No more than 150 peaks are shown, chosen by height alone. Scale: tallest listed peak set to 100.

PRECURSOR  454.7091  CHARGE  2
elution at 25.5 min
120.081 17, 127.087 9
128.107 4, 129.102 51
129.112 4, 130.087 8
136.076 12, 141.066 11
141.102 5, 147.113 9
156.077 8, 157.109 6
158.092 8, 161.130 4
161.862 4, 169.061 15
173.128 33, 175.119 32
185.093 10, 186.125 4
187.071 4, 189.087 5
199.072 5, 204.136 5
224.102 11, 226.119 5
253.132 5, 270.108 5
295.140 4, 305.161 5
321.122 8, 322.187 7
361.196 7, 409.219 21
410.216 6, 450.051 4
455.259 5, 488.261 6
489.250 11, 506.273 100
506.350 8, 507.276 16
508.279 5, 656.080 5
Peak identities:
- 175.119: y1 +R
- 322.187: y2 +F
- 409.219: y3 +S
- 506.273: y4 +P
- 187.071: b2 +EG
- 157.109: y1-H2O
- 158.092: y1-NH3
- 305.161: y2-NH3
- 488.261: y4-H2O
- 489.250: y4-NH3
- 169.061: b2-H2O
- 270.108: b3-H2O
- 185.093: internal PS
- 120.081: imm(F)
- 129.112: imm(R)
- 507.276: y4 iso1
- 508.279: y4 iso2
Leading candidate: EGTDPSFR
P(correct): 0.99
Modifications: none; Elemental formula: C38H57N11O15; Precursor error: +0.1 ppm; Explained intensity: 53%

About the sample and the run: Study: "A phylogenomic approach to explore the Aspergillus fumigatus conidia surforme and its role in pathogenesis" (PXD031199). Sample details: material: conidial surface peptides (trypsin shaving); medium: potato dextrose agar. Cleaved with trypsin. The experiment used Q Exactive HF as its mass spectrometer.